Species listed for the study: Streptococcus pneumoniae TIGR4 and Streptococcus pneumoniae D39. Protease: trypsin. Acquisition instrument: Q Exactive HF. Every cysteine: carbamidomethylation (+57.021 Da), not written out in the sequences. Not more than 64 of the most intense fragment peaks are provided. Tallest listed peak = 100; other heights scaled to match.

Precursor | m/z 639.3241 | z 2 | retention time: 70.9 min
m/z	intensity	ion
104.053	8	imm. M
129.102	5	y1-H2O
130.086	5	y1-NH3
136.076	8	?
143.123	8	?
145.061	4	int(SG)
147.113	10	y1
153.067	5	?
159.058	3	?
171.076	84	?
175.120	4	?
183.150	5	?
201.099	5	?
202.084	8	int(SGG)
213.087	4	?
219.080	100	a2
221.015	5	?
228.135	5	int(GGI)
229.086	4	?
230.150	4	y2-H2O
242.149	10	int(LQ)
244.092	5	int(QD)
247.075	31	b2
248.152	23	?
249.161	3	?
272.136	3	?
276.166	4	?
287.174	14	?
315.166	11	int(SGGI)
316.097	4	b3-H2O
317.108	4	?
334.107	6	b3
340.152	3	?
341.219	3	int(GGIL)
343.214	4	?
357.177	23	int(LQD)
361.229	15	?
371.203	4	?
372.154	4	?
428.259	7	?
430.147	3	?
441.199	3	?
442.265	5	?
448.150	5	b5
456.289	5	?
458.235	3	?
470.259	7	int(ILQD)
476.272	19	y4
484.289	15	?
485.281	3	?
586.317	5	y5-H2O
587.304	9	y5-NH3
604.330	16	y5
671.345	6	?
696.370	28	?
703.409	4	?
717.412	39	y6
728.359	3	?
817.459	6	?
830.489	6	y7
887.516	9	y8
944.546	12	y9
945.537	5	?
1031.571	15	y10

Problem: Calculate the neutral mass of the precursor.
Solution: The m/z less the proton mass (1.00728), all multiplied by 2, is 1276.634 Da.

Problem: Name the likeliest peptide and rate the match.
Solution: DMSGGILQDITK
Certainty: high, 99%
Not ruled out: none

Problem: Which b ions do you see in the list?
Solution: b2, b3 and b5.